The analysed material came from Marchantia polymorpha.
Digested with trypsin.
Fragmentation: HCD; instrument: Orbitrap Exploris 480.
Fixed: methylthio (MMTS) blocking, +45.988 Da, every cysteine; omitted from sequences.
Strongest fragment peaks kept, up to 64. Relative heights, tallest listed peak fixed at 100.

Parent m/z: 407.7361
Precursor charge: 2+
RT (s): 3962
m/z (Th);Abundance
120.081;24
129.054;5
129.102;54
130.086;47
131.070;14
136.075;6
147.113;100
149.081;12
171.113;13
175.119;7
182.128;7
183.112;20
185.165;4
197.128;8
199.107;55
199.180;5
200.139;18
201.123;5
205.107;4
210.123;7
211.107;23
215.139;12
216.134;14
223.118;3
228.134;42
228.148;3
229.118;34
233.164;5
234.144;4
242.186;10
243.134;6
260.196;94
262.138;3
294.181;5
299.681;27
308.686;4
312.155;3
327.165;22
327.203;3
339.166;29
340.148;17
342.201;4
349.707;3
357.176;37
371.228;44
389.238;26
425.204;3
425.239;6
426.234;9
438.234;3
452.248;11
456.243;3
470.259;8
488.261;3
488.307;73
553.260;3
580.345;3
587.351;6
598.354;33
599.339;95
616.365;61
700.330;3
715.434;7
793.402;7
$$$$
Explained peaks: y1 147.113; y2 260.196; y3 389.238; y4 488.307; y5 616.365; y5²⁺ 308.686; y6 715.434; b2 199.107; b3 327.165; b4 426.234; y1-H2O 129.102; y1-NH3 130.086; y2-H2O 242.186; y3-H2O 371.228; y5-H2O 598.354; y5-NH3 599.339; y5-H2O²⁺ 299.681; y6-NH3²⁺ 349.707; a2 171.113; internal-VQ-CO 200.139; internal-VE-CO 201.123; internal-VE-H2O 211.107; internal-EI-CO 215.139; internal-VQ 228.134; internal-VE 229.118; internal-EI 243.134; internal-VQV 327.203; internal-QVE-H2O 339.166; internal-VEI 342.201; internal-QVE 357.176; internal-VQVE 456.243; internal-QVEI 470.259
Best hit: [Acetyl]-GVQVEIK (prob. 0.98)
Mods: acetylation on the N-terminus; Elemental formula: C36H63N9O12; Monoisotopic mass: 813.4596 Da; Backbone bonds with an ion: 6 of 6; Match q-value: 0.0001; Order not fixed by the main ion series: none